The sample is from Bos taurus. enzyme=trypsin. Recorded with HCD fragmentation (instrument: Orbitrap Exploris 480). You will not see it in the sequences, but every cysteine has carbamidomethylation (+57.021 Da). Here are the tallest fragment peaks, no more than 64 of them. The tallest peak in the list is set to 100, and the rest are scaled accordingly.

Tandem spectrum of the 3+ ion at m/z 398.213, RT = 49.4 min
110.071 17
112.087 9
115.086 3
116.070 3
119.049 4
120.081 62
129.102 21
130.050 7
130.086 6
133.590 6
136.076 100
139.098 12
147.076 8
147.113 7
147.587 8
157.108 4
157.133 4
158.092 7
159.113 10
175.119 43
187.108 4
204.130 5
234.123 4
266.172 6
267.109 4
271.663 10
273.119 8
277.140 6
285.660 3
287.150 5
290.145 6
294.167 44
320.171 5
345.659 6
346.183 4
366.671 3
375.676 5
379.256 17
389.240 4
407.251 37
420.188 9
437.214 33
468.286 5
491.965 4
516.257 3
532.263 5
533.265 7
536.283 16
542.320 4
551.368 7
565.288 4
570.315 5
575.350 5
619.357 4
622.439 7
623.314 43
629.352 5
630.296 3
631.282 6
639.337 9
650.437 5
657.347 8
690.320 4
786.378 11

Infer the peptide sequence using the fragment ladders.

The precursor at m/z 398.213 with charge 3+ has a neutral mass of 1191.617 Da.

Starting from water plus a proton (19.018), the y series reads from the C-terminus:
y1 175.119: +156.101 = R
y2 290.145: +115.026 = D
y3 437.214: +147.069 = F
y4 536.283: +99.069 = V
y5 623.314: +87.031 = S
y6 786.378: +163.064 = Y
What remains between the final y ion and the whole peptide (MH+)? 406.25 = a gap, left open

We read the b series from the N-terminus, starting from a proton (1.007):
b2 294.167: +293.160 = perhaps H + R (order unknown)
b3 407.251: +113.084 = L/I
b4 570.315: +163.064 = Y
b5 657.347: +87.032 = S

So far the sequence reads <293.160>LYSVFDR, with masses in place of the unread parts. Any L could be I.

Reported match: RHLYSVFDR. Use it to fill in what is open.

293.160 Da is RH, whose residues add up to 293.160.
Calculated mass 1191.615 Da; observed 1191.617 Da.

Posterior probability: 99%
Peaks accounted for: y1 175.12 | y2 290.15 | y3 437.21 | y4 536.28 | y5 623.31 | y6 786.38 | b2 294.17 | b2 2+ 147.59 | b3 407.25 | b3 2+ 204.13 | b4 570.32 | b4 2+ 285.66 | b5 657.35 | y1-H2O 157.11 | y1-NH3 158.09 | y2-NH3 273.12 | y3-NH3 420.19 | b2-NH3 277.14 | b3-H2O 389.24 | b5-H2O 639.34 | b5-H2O 2+ 320.17 | a2 266.17 | a3 379.26 | a4 542.32 | a5 629.35 | internal SV-CO 159.11 | internal SV 187.11 | imm. H 110.07 | imm. R-NH3 112.09 | imm. F 120.08 | imm. Y 136.08